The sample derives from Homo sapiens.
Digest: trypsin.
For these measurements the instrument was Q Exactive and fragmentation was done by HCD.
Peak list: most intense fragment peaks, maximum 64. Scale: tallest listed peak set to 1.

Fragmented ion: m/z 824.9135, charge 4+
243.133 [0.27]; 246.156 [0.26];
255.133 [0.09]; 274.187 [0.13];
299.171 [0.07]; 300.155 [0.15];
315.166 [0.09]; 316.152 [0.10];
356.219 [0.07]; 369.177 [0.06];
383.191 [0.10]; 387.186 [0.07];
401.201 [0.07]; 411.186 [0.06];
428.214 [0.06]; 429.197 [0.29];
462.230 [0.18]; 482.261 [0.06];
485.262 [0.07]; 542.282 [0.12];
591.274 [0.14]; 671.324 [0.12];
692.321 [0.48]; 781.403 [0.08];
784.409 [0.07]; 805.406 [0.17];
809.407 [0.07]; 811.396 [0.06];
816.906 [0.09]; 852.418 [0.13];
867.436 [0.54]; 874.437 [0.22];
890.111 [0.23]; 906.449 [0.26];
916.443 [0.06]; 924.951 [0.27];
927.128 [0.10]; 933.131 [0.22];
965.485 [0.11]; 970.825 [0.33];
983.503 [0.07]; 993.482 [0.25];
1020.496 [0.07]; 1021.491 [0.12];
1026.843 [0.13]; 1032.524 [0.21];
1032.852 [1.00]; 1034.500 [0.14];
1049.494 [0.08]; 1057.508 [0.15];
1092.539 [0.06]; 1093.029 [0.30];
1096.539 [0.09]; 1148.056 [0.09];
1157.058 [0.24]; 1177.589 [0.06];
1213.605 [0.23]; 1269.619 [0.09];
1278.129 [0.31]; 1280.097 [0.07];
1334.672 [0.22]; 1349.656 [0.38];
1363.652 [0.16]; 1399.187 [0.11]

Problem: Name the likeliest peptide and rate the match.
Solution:
1) TVN(deam)ALEIELQAQHN(deam)LRDSLENTLTESEAR: 85%
2) TVN(deam)ALEIELQAQHNLRDSLEN(deam)TLTESEAR: 5%
The doubt is over which residue is modified.

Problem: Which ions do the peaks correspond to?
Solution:
* 246.16 = y2
* 462.23 = y4
* 591.27 = y5
* 692.32 = y6
* 805.41 = y7
* 906.45 = y8
* 1020.50 = y9
* 1349.66 = y12
* 867.44 = y15(2+)
* 924.95 = y16(2+)
* 993.48 = y17(2+)
* 1057.51 = y18(2+)
* 1093.03 = y19(2+)
* 1157.06 = y20(2+)
* 1213.61 = y21(2+)
* 809.41 = y21(3+)
* 1278.13 = y22(2+)
* 852.42 = y22(3+)
* 1334.67 = y23(2+)
* 890.11 = y23(3+)
* 1399.19 = y24(2+)
* 933.13 = y24(3+)
* 970.83 = y25(3+)
* 1032.85 = y27(3+)
* 316.15 = b3
* 387.19 = b4
* 916.44 = y16-NH3(2+)
* 1148.06 = y20-H2O(2+)
* 1269.62 = y22-NH3(2+)
* 369.18 = b4-H2O
* 482.26 = b5-H2O
* 965.49 = b17-H2O(2+)
* 243.13 = int. LE
* 300.16 = int. N(deam)AL
* 356.22 = int. LEI
* 429.20 = int. N(deam)ALE
* 485.26 = int. LEIE